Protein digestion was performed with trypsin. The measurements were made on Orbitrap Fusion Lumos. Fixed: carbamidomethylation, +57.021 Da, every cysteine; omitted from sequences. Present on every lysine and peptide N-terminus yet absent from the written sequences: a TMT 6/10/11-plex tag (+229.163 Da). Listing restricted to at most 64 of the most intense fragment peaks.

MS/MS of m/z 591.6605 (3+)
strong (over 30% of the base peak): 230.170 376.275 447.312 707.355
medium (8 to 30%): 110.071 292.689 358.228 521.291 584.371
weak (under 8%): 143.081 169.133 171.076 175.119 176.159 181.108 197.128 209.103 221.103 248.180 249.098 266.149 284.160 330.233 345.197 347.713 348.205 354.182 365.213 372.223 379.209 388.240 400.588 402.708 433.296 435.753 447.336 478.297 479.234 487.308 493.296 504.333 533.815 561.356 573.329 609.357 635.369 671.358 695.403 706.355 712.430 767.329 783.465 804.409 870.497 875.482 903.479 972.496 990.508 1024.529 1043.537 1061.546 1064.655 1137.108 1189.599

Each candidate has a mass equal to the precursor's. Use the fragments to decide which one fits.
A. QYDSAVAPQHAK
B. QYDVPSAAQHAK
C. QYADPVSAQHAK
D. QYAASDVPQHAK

QYADPVSAQHAK, option C.

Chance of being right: 99%
What each peak is: b4 707.355, y2 447.312, y1 376.275, tag ion 230.170, y3 584.371, b2 521.291, b1 358.228, y3++ 292.689, immonium H 110.071, y6 870.497, y4-NH3++ 348.205, y4-NH3 695.403, b5 804.409, b7-H2O 972.496, b6 903.479, b8 1061.546, b7 990.508, internal PV-CO 169.133, y6++ 435.753, b9 1189.599, a1 330.233, internal PVS-H2O 266.149, internal PVS 284.160, internal PV 197.128, internal HA-CO 181.108, y5 783.465, a6 875.482, internal HA 209.103, y4 712.430, y8++ 533.815, a2 493.296, b8-H2O 1043.537